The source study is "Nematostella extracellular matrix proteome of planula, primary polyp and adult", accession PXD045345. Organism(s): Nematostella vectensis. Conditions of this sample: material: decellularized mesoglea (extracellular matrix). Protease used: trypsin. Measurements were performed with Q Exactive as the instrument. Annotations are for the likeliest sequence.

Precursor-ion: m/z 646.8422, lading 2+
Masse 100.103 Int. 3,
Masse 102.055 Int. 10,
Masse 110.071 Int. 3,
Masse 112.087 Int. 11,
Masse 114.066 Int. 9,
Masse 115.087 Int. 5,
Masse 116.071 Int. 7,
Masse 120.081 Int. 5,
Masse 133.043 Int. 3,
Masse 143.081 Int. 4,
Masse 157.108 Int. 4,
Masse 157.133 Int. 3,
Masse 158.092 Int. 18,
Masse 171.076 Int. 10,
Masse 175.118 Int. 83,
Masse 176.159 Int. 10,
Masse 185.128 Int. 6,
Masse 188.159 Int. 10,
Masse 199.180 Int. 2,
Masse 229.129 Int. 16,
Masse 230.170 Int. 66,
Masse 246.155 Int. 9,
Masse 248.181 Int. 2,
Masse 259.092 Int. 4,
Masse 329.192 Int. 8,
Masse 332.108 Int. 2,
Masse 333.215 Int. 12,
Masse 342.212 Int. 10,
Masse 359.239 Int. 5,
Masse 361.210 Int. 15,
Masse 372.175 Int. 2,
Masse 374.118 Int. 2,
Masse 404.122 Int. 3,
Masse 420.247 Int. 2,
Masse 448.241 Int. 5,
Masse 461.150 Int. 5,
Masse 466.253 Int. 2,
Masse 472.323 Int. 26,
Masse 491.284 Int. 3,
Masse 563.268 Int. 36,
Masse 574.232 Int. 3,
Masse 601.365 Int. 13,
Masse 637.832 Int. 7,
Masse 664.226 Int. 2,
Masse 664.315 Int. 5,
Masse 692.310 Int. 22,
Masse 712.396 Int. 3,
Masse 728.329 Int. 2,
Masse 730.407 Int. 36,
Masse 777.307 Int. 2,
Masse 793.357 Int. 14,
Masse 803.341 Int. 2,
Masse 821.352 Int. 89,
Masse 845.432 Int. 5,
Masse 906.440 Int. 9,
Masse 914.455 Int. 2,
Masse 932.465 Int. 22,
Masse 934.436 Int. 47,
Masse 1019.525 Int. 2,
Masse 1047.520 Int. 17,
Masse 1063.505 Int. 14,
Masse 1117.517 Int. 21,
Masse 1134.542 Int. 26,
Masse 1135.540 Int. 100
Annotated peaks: 175.12 -> y1 +R, 246.16 -> y2 +A, 359.24 -> y3 +L, 472.32 -> y4 +I, 601.37 -> y5 +E, 730.41 -> y6 +E, 845.43 -> y7 +D, 932.47 -> y8 +S, 361.21 -> b1 +(tmt)-M, 448.24 -> b2 +S, 563.27 -> b3 +D, 692.31 -> b4 +E, 821.35 -> b5 +E, 934.44 -> b6 +I, 1047.52 -> b7 +L, 157.11 -> y1-H2O, 158.09 -> y1-NH3, 229.13 -> y2-NH3, 342.21 -> y3-NH3, 712.40 -> y6-H2O, 914.46 -> y8-H2O, 803.34 -> b5-H2O, 333.22 -> a1, 420.25 -> a2, 664.32 -> a4, 793.36 -> a5, 906.44 -> a6, 1019.53 -> a7, 637.83 -> prec-H2O++, 157.13 -> int LA-CO, 185.13 -> int LA, 259.09 -> int EE, 332.11 -> int SDE, 372.18 -> int EEI, 374.12 -> int DEE, 461.15 -> int SDEE, 102.06 -> Imm-E, 112.09 -> Imm-R-NH3, 230.17 -> cleaved tag
Putative IDs:
#1 (tmt)-MSDEEILAR, 0.99
Modified residues: a TMT 6/10/11-plex tag on the N-terminus; Theoretical neutral mass: 1291.6645 Da; Error: +4.1 ppm; Explained intensity: 72%; Protein: non-specific serine/threonine protein kinase (NEMVEDRAFT_v1g216329, A7SRJ0); Protein positions: 204-212; Taxon: Nematostella vectensis; Stretches of unproven order: none